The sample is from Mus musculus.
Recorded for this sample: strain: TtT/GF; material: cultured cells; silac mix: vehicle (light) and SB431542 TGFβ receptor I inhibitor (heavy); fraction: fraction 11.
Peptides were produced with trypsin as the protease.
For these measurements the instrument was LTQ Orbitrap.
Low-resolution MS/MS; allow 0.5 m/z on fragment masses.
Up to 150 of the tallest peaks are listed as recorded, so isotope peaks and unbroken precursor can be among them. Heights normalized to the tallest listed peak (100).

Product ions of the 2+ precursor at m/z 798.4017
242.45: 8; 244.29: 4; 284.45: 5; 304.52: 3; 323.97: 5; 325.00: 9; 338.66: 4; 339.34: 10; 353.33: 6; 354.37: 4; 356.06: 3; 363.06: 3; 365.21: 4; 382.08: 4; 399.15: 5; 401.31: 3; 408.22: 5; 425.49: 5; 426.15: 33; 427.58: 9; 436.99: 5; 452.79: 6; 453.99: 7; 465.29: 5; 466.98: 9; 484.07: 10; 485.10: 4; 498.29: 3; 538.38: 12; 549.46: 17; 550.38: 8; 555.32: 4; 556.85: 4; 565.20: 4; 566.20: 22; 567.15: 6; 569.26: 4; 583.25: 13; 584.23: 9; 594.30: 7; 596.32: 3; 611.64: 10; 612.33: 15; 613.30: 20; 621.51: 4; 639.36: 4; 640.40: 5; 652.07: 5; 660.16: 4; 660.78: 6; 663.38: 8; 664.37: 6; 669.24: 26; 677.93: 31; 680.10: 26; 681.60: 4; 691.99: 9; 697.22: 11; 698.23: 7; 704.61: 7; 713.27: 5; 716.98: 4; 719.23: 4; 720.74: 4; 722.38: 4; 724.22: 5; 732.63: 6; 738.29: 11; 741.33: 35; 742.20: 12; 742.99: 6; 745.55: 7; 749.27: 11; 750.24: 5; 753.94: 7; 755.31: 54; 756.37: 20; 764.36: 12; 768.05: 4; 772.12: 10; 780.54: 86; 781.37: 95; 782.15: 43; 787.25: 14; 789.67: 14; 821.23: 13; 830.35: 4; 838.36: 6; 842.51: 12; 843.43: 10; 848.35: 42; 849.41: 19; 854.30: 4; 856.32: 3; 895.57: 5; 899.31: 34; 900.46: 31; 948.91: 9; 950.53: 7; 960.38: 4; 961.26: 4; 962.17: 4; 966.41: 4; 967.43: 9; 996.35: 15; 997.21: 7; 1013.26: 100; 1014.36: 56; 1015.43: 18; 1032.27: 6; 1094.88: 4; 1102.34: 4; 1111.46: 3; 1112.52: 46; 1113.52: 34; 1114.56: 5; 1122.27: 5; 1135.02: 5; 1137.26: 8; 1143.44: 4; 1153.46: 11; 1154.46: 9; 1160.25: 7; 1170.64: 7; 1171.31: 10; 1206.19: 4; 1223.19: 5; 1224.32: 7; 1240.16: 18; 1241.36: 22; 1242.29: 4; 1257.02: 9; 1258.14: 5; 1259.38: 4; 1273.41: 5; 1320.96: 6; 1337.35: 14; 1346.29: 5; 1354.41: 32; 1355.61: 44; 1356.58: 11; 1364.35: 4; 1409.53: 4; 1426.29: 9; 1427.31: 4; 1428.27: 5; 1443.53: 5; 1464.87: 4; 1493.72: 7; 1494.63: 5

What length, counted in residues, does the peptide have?
13 residues long.

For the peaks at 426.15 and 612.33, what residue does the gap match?
The peaks are 186.18 apart, matching tryptophan (W) with residue mass 186.08.

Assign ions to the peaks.
356.06 -> b3+; 408.22 -> y3-H2O+; 426.15 -> y3+; 466.98 -> b4-NH3+; 484.07 -> b4+; 485.10 -> b4+ isotope; 565.20 -> b5-H2O+; 566.20 -> b5-NH3+; 567.15 -> b5-NH3+ isotope; 583.25 -> b5+; 594.30 -> y4-H2O+; 612.33 -> y4+; 677.93 -> y11++; 680.10 -> b6-NH3+; 697.22 -> b6+; 724.22 -> y5-NH3+; 741.33 -> y5+; 742.20 -> y5+ isotope; 838.36 -> b8-NH3+; 842.51 -> y6+; 899.31 -> y7+; 966.41 -> b9-H2O+; 967.43 -> b9-NH3+; 996.35 -> y8-NH3+; 997.21 -> y8-NH3+ isotope; 1013.26 -> y8+; 1014.36 -> y8+ isotope; 1112.52 -> y9+; 1113.52 -> y9+ isotope; 1153.46 -> b10-NH3+; 1154.46 -> b10-NH3+ isotope; 1354.41 -> y11+; 1443.53 -> b12+

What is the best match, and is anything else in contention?
* LQNQVNGTEWSWK[Label:13C(6)], probability 99%

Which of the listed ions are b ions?
b3, b4, b5, b6 and b12.